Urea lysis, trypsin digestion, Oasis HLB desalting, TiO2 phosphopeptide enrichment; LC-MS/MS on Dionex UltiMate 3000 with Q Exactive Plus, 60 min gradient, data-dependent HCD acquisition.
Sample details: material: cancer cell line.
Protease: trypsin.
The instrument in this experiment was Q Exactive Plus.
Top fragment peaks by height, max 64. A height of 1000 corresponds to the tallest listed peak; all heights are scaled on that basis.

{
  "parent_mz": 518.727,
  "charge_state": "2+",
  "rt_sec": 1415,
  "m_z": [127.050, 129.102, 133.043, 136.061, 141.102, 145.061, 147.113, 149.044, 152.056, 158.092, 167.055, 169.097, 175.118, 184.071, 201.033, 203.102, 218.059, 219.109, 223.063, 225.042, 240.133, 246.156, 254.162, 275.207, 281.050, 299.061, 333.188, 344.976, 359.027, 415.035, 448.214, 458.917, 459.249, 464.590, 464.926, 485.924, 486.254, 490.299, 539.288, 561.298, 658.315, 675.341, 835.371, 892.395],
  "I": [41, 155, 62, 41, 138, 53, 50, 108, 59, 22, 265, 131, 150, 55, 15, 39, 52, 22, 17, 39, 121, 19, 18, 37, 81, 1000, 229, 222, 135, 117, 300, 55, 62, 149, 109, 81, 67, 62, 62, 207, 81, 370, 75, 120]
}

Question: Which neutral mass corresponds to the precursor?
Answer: Neutral mass: 1035.439 Da; formula: (m/z − 1.00728) × 2.

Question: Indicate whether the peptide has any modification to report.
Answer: Yes - carbamidomethylation on C4.

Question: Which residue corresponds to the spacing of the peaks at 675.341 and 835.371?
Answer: Here the gap is 160.030, a match for cysteine (C) with carbamidomethylation with its residue mass of 160.031.

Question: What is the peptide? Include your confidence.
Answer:
1. GSGC[+57.0215]NLDSAR [99%]

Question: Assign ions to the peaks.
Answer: {"y1": 175.118, "y2": 246.156, "y3": 333.188, "y4": 448.214, "y5": 561.298, "y6": 675.341, "y7": 835.371, "y8": 892.395, "b2": 145.061, "y1-NH3": 158.092, "y6-NH3": 658.315, "b2-H2O": 127.050, "b3-H2O": 184.071, "immonium C(cam)": 133.043}

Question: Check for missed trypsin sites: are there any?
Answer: Zero missed sites.

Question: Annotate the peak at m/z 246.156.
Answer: It is y2 at m/z 246.156: the last 2 residues (AR), charge 1+.

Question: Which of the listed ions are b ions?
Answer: b2.